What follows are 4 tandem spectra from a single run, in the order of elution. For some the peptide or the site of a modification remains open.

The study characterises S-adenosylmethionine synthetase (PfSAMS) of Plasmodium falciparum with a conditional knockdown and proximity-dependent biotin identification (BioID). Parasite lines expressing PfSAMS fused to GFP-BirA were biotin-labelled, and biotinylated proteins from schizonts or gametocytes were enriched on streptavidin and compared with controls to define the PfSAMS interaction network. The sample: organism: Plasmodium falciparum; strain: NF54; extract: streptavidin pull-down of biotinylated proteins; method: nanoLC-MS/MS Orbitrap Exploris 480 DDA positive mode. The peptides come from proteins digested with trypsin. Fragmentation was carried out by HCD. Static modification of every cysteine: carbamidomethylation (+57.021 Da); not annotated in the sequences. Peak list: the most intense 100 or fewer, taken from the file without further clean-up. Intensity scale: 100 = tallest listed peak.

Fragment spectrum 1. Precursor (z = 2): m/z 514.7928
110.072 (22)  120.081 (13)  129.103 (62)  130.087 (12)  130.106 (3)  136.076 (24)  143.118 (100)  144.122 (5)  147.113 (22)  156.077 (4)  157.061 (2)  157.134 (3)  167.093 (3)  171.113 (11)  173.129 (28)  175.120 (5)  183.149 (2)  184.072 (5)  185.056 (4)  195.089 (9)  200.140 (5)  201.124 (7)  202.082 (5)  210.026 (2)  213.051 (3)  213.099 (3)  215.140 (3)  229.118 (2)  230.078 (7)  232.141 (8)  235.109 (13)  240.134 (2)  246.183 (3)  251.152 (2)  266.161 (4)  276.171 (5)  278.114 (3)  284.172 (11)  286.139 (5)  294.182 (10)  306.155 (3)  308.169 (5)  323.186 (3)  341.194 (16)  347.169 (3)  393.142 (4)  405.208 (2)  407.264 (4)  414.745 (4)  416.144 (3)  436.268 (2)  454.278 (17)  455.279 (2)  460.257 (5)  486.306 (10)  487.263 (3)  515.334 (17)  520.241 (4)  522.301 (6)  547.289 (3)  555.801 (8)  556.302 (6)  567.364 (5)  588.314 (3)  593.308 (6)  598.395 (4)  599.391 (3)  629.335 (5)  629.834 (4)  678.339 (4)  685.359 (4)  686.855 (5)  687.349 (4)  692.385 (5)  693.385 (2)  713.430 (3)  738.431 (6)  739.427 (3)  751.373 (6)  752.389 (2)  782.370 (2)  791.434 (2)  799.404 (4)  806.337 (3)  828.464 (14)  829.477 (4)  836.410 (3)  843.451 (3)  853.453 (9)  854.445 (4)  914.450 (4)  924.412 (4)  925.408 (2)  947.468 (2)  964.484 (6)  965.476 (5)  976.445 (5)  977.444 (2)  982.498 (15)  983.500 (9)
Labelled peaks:
173.129  a2+
175.120  y1+
201.124  b2+
276.171  y2+
486.306  y4+
599.391  y5+
713.430  y6+
828.464  y7+
Putative IDs:
* SIDNLPITR (90%)
PTMs: none | Chemical formula: C44H77N13O15 | Error: +4.7 ppm | Matched intensity: 10% | Backbone bonds with an ion: 6 of 8

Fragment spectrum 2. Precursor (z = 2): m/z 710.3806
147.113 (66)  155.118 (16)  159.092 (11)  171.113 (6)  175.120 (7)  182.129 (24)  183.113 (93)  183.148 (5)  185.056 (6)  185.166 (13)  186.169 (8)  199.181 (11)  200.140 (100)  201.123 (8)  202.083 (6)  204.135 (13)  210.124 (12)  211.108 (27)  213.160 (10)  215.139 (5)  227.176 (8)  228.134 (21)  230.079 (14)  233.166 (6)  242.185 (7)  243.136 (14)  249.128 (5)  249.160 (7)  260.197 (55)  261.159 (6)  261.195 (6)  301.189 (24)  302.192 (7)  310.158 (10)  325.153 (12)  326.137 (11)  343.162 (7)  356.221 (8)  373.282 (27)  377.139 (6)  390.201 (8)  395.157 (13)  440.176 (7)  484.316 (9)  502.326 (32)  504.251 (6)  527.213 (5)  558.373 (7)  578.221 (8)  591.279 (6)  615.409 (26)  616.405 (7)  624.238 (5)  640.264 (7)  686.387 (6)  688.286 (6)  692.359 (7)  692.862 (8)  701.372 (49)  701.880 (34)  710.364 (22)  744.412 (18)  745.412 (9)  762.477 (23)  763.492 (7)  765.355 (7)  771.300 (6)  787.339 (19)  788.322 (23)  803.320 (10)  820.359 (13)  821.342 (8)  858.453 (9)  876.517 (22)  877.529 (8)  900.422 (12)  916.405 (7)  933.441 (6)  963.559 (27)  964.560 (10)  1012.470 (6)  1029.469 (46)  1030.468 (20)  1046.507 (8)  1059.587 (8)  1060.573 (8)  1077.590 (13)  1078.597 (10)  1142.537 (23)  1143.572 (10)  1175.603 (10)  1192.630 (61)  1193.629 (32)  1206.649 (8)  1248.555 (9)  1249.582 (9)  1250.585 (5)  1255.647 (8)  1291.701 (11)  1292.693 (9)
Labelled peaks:
147.113  y1+
199.181  internal-IL-CO
200.140  a2+
202.083  internal-NS
210.124  b2-H2O+
211.108  b2-NH3+
215.139  internal-LE-CO
227.176  internal-IL
228.134  b2+
230.079  internal-DN
233.166  internal-FL-CO
242.185  y2-H2O+
243.136  internal-LE
260.197  y2+
261.159  internal-FL
325.153  b3-H2O+
326.137  b3-NH3+
343.162  b3+
356.221  internal-LEI
373.282  y3+
390.201  internal-FLE
440.176  b4-NH3+
484.316  y4-H2O+
502.326  y4+
527.213  b5-NH3+
615.409  y5+
640.264  b6-H2O+
701.372  p-H2O++
701.880  p-H2O++ isotope
762.477  y6+
787.339  b7-H2O+
788.322  b7-NH3+
876.517  y7+
900.422  b8-H2O+
963.559  y8+
964.560  y8+ isotope
1029.469  b9-H2O+
1030.468  b9-H2O+ isotope
1059.587  y9-H2O+
1060.573  y9-NH3+
1077.590  y9+
1078.597  y9+ isotope
1142.537  b10-H2O+
1175.603  y10-NH3+
1192.630  y10+
1193.629  y10+ isotope
1255.647  b11-H2O+
1291.701  y11+
Putative IDs:
* QVDNSNFLEILK (99%)
PTMs: none | Chemical formula: C63H102N16O21 | Error: +4.3 ppm | Matched intensity: 64% | Backbone bonds with an ion: 11 of 11

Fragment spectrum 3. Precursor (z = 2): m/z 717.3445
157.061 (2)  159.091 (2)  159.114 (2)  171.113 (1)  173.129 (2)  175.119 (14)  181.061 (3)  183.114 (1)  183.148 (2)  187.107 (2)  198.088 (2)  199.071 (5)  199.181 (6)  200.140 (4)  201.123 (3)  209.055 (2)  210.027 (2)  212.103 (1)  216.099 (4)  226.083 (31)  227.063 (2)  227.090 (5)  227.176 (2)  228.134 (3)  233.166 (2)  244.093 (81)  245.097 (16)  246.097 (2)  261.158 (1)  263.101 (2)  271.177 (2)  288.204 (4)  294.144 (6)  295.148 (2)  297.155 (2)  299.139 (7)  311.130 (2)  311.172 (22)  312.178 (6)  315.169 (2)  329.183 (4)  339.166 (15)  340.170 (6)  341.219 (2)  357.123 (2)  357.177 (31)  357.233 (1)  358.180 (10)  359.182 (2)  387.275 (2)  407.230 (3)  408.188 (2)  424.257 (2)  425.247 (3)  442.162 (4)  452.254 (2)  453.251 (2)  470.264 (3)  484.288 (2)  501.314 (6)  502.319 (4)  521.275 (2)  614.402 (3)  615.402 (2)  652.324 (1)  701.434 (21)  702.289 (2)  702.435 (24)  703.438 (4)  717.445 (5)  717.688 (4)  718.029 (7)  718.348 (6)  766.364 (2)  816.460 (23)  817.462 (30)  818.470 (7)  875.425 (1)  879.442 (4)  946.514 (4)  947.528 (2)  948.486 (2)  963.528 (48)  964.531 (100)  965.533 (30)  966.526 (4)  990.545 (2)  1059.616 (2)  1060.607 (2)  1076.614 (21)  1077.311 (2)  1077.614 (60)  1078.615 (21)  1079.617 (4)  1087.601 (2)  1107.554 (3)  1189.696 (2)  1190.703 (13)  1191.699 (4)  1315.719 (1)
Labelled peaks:
299.139  a2+
408.188  y3+
442.162  b3+
521.275  y4+
652.324  y5+
766.364  y6+
879.442  y7+
1107.554  y9+
Putative IDs:
* YYDILNMLTCK (90%)
PTMs: only the fixed ones | Chemical formula: C64H100N14O19S2 | Error: +1.0 ppm | Matched intensity: 3% | Backbone bonds with an ion: 7 of 10
Probably co-isolated: ENIIFDSINVLR/2 at m/z 716.90, with y1+ 175.119, b2+ 244.093, y2+ 288.204, b3+ 357.177, y3+ 387.275, b4+ 470.264, y4+ 501.314, y5+ 614.402, y6+ 701.434, y7+ 816.460, y8+ 963.528, y9+ 1076.614, y10+ 1189.696

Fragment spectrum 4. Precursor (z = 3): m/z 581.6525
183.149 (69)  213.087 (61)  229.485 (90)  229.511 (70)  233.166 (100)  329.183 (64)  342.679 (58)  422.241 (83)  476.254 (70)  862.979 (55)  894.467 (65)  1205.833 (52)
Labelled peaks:
233.166  a2+
329.183  internal-ISGA
422.241  y3+
476.254  b5+
894.467  y7+
Putative IDs:
* FISGAILFEETLFQK (60%)